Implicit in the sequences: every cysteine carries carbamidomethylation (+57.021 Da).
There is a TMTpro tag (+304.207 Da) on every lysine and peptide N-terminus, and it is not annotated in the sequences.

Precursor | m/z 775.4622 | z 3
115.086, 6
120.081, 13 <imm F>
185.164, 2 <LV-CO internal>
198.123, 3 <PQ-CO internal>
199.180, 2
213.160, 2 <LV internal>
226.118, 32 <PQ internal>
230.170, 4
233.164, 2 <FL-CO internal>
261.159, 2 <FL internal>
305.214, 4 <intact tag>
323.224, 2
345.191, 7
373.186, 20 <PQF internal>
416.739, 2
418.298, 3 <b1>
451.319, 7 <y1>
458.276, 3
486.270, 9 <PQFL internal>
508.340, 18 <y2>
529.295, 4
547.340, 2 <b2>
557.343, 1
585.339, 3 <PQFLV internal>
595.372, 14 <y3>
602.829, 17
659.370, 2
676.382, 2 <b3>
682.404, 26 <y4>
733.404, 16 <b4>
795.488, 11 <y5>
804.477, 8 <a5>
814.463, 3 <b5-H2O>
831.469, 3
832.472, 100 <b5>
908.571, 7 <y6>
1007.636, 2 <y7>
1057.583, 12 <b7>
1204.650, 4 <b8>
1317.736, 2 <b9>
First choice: IEEGVPQFLVLISSGK - 0.99
Mods: only the fixed ones
Formula: C95[13C]14H180N20[15N]4O30
Precursor error: -0.0 ppm
Explained intensity: 86%
Protein's organism: Homo sapiens
Order not fixed by the main ion series: P6-Q7

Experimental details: The sample analysed here came from Homo sapiens. Peptides were produced with trypsin as the protease. Tandem mass spectra were obtained on Orbitrap Exploris 480 by means of HCD fragmentation.